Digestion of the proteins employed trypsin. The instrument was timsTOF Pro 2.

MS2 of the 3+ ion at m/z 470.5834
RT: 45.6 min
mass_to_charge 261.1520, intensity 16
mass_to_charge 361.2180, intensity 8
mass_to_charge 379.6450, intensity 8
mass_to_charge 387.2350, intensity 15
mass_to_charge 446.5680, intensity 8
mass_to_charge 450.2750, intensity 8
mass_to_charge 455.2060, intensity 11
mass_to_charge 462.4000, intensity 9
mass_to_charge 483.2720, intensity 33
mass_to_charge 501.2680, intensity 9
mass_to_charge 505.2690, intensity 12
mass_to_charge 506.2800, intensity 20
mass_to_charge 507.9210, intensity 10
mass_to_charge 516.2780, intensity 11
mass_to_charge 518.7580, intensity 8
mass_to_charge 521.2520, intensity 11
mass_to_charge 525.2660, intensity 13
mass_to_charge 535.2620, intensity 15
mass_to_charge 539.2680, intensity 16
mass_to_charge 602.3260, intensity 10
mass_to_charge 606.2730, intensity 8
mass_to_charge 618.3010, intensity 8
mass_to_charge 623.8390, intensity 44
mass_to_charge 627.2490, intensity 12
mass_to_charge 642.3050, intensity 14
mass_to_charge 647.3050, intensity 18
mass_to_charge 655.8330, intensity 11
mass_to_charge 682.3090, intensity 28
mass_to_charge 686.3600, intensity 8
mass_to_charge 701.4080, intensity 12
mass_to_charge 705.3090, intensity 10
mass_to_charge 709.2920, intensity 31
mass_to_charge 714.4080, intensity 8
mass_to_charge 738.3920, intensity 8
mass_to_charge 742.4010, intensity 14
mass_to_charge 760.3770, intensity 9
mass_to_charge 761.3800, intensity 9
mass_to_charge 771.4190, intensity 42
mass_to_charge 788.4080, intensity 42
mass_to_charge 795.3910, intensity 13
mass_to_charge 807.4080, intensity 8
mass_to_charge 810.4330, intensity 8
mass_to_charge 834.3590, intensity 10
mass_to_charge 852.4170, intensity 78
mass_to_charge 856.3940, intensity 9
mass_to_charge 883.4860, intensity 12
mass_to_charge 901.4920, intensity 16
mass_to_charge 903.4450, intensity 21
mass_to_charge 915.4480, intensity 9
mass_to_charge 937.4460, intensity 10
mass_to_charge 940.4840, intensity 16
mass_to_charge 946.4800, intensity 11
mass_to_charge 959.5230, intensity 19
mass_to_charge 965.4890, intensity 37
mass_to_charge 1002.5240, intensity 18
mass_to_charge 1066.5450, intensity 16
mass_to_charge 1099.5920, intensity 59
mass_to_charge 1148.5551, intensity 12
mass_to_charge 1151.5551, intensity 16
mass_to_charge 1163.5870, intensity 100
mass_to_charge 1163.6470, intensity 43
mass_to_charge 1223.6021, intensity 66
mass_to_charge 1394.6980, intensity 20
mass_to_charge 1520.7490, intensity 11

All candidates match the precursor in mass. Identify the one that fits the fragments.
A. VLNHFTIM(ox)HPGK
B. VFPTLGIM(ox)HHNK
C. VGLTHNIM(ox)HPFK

It is B, VFPTLGIM(ox)HHNK.

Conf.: 99%
Annotated peaks: y2 261.1520 | int. GIM(ox)H 455.2060 | y9-NH3++ 525.2660 | y11-CH4SO++ 623.8390 | y11++ 655.8330 | y5 682.3090 | y7-CH4SO 788.4080 | y6 795.3910 | y7 852.4170 | y8-CH4SO 901.4920 | y8 965.4890 | y9 1066.5450 | y10-CH4SO 1099.5920 | y10 1163.5870